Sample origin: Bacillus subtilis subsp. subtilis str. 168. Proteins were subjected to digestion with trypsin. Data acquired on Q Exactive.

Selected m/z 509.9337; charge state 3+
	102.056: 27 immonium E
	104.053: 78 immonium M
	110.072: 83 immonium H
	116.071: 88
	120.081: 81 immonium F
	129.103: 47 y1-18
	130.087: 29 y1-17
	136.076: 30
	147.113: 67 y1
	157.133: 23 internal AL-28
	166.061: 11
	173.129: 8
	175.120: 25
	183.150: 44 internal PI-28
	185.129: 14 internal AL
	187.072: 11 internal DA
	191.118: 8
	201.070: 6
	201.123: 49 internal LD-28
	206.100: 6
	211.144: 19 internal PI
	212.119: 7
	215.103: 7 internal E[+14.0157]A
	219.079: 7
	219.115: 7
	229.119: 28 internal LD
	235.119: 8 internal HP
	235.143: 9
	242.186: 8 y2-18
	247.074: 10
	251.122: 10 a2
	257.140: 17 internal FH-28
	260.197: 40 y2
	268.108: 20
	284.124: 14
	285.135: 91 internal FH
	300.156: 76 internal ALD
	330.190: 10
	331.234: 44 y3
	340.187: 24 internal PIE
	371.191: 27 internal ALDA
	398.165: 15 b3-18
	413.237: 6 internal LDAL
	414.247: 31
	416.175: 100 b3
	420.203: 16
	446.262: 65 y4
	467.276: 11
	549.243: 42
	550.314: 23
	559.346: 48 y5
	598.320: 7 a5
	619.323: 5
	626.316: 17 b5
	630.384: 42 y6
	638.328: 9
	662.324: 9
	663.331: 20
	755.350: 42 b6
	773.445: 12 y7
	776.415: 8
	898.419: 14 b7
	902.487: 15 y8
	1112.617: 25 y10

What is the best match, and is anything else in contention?
MFHPIEE[+14.0157]ALDALK (prob. 90%)

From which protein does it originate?
Riboflavin biosynthesis protein RibBA (ribBA, P17620), residues 1 to 13.